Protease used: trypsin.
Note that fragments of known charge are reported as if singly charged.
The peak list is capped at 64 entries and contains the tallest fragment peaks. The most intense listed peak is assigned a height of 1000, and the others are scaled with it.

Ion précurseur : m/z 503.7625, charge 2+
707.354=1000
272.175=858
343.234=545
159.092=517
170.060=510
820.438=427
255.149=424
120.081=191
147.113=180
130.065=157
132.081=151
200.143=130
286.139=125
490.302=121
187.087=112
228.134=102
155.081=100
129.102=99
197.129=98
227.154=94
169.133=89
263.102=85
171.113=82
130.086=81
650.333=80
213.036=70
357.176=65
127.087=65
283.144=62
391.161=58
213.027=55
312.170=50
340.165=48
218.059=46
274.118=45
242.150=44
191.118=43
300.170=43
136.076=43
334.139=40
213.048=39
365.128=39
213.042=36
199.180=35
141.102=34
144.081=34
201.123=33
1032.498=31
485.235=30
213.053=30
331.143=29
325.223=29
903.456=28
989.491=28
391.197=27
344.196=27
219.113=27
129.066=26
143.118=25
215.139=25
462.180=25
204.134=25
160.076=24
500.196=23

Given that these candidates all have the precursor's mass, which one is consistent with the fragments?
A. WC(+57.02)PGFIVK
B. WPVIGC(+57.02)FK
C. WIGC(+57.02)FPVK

Selected: C, WIGC(+57.02)FPVK. A count of matched b and y ions gives 2 for A, 2 for B and 7 for C.

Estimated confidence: 99%
Fragment matches: 120.08 = immonium F; 129.10 = y1-H2O+; 130.09 = y1-NH3+; 143.12 = int(IG-CO); 147.11 = y1+; 159.09 = immonium W; 169.13 = int(PV-CO); 171.11 = int(IG); 197.13 = int(PV); 218.06 = int(GC(+57.02)); 272.18 = a2+; 300.17 = b2+; 325.22 = y3-H2O+; 331.14 = int(IGC(+57.02)); 343.23 = y3+; 344.20 = int(FPV); 365.13 = int(GC(+57.02)F); 462.18 = int(GC(+57.02)FP); 490.30 = y4+; 650.33 = y5+; 707.35 = y6+; 820.44 = y7+